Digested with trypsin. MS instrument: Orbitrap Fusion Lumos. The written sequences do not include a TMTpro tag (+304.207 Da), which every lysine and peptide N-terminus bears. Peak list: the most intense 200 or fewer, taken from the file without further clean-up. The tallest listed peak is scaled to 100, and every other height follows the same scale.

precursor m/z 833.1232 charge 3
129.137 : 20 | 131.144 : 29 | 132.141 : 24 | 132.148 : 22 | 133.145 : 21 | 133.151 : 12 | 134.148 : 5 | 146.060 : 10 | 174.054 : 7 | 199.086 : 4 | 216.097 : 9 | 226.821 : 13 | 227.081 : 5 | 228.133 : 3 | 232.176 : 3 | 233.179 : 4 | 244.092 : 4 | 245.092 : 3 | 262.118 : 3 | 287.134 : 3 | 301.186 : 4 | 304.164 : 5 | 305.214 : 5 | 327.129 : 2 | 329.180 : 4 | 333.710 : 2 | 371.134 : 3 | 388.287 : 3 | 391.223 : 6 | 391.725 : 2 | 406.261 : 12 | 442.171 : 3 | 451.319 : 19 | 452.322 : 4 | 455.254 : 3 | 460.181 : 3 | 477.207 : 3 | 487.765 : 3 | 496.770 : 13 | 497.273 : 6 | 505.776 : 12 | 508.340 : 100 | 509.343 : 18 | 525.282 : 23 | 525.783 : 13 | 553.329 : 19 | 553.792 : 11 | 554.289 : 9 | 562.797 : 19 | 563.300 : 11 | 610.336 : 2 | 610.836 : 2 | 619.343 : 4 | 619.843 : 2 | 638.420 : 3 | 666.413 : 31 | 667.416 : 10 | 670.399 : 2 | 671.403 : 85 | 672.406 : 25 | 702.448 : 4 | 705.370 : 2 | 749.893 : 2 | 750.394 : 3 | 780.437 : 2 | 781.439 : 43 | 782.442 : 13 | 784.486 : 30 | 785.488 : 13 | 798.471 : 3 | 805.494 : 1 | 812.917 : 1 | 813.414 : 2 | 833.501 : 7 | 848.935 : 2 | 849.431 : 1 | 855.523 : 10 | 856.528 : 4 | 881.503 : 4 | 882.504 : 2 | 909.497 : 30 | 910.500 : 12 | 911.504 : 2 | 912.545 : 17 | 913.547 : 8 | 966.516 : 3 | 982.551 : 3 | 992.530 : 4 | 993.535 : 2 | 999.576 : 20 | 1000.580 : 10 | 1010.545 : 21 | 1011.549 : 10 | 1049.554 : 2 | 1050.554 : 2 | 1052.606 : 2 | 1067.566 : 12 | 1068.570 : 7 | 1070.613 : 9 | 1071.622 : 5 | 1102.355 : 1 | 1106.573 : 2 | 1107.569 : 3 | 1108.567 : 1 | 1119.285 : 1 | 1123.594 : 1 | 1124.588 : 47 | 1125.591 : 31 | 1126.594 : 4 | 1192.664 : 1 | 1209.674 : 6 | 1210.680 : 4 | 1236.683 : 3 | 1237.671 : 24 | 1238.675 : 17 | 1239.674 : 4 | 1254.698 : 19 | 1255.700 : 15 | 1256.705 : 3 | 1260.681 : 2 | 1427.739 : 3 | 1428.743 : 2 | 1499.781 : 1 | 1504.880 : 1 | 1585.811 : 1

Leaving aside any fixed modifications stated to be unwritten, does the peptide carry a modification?
Yes, it bears oxidation to kynurenine on W10.

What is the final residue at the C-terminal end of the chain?
K, that is, lysine.

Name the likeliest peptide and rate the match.
TFLDQTGGLW[Trp->Kynurenin]ASGALYGK (prob. 0.90)

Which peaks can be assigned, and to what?
508.340: y2, 671.403: y3, 1124.588: b8, 781.439: b4, 666.413: b3, 1125.591: b8 M+1, 784.486: y4, 909.497: b5, 131.144: tag reporter, 672.406: y3 M+1, 132.141: tag reporter, 1237.671: b9, 132.148: tag reporter, 133.145: tag reporter, 1010.545: b6, 999.576: y7, 129.137: tag reporter, 451.319: y1, 553.329: b2, 509.343: y2 M+1, 912.545: y6, 1238.675: b9 M+1, 785.488: y4 M+1, 782.442: b4 M+1, 133.151: tag reporter, 910.500: b5 M+1, 406.261: b1, 1067.566: b7, 1000.580: y7 M+1, 667.416: b3 M+1, 855.523: y5, 1011.549: b6 M+1, 1070.613: y8, 216.097: int(TGG), 913.547: y6 M+1, 1068.570: b7 M+1, 1209.674: a9, 305.214: whole tag, 304.164: int(LW[Trp->Kynurenin]), 1071.622: y8 M+1, 134.148: tag reporter, 1210.680: a9 M+1, 329.180: int(TGGL), 1126.594: b8 M+2, 992.530: b6-H2O, 244.092: int(DQ), 452.322: y1 M+1, 1239.674: b9 M+2, 856.528: y5 M+1, 881.503: a5, 638.420: a3, 1107.569: b8-NH3, 228.133: int(GGL), 262.118: int(W[Trp->Kynurenin]A), 1427.739: b10, 982.551: y7-NH3, 287.134: int(QTG), 993.535: b6-H2O M+1, 1260.681: y9, 1428.743: b10 M+1, 1106.573: b8-H2O, 911.504: b5 M+2, 1049.554: b7-H2O, 882.504: a5 M+1, 1050.554: b7-H2O M+1, 1052.606: y8-H2O, 1108.567: b8-NH3 M+1, 1585.811: b12

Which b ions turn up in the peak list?
b1, b2, b3, b4, b5, b6, b7, b8, b9, b10 and b12.

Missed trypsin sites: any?
No missed cleavages.

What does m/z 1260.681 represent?
The signal at m/z 1260.681 corresponds to y9, namely the last 9 residues (WASGALYGK), charge 1+.